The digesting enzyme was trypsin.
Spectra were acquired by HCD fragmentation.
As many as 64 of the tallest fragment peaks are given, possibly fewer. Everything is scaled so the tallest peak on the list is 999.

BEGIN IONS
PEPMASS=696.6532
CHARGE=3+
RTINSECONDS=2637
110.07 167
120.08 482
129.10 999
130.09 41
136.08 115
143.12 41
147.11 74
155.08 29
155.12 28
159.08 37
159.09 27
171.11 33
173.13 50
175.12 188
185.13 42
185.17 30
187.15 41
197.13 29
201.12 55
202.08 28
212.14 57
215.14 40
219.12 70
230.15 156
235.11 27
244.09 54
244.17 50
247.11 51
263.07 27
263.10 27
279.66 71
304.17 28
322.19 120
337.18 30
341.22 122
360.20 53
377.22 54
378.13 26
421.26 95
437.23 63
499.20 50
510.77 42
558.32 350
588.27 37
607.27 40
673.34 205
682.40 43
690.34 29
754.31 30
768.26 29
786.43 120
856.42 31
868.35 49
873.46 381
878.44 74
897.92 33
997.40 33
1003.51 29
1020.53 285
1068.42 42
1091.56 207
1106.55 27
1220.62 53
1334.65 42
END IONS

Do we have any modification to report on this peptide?
Yes, it bears oxidation on M6.

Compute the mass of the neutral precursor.
(m/z − 1.00728) × 3 = 2086.938 Da.

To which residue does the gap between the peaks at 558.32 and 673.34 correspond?
Observed 115.02, residue mass 115.03, matched to aspartate (D).

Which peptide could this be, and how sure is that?
TKFDDM(ox)NEAFSLDHVFR
Reliability: near certain, 98%

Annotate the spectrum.
ion	m/z
Imm-F	120.08
y7	873.46
y4	558.32
y8	1020.53
y9	1091.56
y5	673.34
y1	175.12
Imm-H	110.07
b2	230.15
y6	786.43
y2	322.19
y3	421.26
y4^2	279.66
y7^2	437.23
b2-H2O	212.14
internal SL	201.12
b3	377.22
internal NE	244.09
b3-NH3	360.20
y10	1220.62
b8^2	499.20
internal SL-CO	173.13
b7	868.35
y11	1334.65
y8^2	510.77
b5	607.27
b8	997.40
y5^2	337.18
b6	754.31
y8-NH3	1003.51
internal DM(ox)	263.07
internal FD	263.10
internal FS	235.11
internal FDD	378.13

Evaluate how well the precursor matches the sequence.
Using the theoretical m/z of 696.6546, one obtains an error of -1.9 ppm.

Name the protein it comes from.
peptidylprolyl isomerase (LOC123150488, A0A3B6RH17), residues 171 to 187; number of other genes with the same peptide: 2.

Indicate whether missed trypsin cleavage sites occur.
1: after K2.